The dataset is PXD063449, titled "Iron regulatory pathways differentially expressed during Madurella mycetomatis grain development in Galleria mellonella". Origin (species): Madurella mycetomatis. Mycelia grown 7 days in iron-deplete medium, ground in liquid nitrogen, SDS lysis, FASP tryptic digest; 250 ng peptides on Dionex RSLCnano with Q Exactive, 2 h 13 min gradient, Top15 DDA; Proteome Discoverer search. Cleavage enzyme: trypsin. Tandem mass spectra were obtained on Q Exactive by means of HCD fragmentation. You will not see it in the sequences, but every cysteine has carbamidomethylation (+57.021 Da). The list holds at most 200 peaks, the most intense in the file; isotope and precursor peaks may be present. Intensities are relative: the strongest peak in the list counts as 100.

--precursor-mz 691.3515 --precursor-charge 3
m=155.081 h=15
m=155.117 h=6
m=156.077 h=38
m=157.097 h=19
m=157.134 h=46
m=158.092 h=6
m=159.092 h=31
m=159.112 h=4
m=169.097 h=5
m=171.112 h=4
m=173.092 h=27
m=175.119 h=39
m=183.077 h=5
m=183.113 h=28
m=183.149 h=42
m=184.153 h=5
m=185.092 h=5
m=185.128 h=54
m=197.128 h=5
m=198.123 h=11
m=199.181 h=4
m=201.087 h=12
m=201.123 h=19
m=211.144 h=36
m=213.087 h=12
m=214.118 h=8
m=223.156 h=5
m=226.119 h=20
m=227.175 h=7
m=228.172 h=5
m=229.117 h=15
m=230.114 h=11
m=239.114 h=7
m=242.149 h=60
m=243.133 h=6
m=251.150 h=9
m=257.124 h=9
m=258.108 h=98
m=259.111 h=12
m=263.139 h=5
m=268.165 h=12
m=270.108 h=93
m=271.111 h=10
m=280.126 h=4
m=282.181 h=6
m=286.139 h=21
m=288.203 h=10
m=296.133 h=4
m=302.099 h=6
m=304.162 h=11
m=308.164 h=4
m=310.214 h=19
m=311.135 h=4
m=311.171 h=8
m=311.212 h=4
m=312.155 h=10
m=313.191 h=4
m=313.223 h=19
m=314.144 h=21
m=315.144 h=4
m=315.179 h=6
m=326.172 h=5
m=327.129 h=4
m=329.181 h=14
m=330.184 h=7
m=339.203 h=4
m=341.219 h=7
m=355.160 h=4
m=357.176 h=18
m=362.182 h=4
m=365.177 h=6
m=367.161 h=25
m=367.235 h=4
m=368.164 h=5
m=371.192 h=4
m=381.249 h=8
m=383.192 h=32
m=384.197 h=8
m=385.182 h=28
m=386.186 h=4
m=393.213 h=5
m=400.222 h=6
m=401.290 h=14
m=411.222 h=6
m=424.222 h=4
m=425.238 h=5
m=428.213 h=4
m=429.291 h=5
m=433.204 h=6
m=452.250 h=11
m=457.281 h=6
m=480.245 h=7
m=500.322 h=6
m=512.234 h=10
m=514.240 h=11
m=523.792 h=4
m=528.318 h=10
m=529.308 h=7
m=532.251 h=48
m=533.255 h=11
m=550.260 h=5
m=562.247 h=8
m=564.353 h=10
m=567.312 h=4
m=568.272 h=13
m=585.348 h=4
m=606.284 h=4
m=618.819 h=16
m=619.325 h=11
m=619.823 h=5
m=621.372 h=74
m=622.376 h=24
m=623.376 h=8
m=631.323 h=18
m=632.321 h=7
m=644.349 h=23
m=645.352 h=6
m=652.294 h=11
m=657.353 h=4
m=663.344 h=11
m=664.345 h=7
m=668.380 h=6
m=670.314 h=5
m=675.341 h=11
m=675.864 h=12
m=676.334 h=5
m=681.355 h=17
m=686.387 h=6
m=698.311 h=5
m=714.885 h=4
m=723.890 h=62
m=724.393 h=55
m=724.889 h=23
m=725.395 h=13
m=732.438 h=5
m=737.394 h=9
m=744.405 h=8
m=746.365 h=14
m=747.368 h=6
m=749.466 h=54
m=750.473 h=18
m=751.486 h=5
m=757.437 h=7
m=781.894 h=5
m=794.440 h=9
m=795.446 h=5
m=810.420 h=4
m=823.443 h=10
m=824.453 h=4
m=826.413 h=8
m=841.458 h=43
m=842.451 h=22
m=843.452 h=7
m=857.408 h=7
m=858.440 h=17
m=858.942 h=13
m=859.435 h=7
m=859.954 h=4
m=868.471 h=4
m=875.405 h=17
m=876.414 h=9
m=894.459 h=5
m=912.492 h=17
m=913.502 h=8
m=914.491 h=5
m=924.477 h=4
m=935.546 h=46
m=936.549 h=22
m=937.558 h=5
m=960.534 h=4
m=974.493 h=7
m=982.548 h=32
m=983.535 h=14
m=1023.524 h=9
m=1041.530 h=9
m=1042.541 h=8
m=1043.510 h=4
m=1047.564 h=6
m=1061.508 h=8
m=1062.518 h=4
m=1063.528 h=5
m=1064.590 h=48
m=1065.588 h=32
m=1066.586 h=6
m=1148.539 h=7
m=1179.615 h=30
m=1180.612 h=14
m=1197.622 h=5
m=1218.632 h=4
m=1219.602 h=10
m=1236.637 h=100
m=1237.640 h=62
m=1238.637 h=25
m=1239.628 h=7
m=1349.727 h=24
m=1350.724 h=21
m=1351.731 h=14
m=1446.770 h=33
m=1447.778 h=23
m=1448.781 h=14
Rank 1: GAEVPGDPLGDEWKGYILR
Reliability: high, 99%
Runners-up: none
Chemical formula: C94H142N24O29
Calculated mass: 2071.0375 Da
Neutral mass: 2071.033 Da
Marked peaks: y1+ +R (175.12); y2+ +L (288.20); y3+ +I (401.29); y4+ +Y (564.35); y5+ +G (621.37); y6+ +K (749.47); y7+ +W (935.55); y8+ +E (1064.59); y9+ +D (1179.62); y10+ +G (1236.64); y10++ (618.82); y11+ +L (1349.73); y12+ +P (1446.77); y12++ (723.89); y15++ +PGD (858.44); b3+ +GAE (258.11); b4+ +V (357.18); y1-NH3+ (158.09); y6-NH3+ (732.44); y8-NH3+ (1047.56); y8-H2O++ (523.79); y10-H2O+ (1218.63); y10-NH3+ (1219.60); y12-H2O++ (714.89); a3+ (230.11); a4+ (329.18); PLG internal (268.17); PGD internal (270.11); LGD internal (286.14); GDE internal (302.10); EVP internal (326.17); PGDP internal (367.16); EVPG internal (383.19); PGDPL internal (480.25); PLGDE internal (512.23); PLGDEW internal (698.31); W immonium (159.09); b3+ iso1 (259.11); PGD internal iso1 (271.11); a4+ iso1 (330.18); PGDP internal iso1 (368.16); EVPG internal iso1 (384.20); y10++ iso1 (619.33); y10++ iso2 (619.82); y5+ iso1 (622.38); y5+ iso2 (623.38); y12++ iso1 (724.39); y12++ iso2 (724.89); y12++ iso3 (725.40); y6+ iso1 (750.47); y15++ iso1 (858.94); y7+ iso1 (936.55); y7+ iso2 (937.56); y8+ iso1 (1065.59); y8+ iso2 (1066.59); y9+ iso1 (1180.61); y10+ iso1 (1237.64); y10+ iso2 (1238.64); y11+ iso1 (1350.72); y11+ iso2 (1351.73); y12+ iso1 (1447.78); y12+ iso2 (1448.78)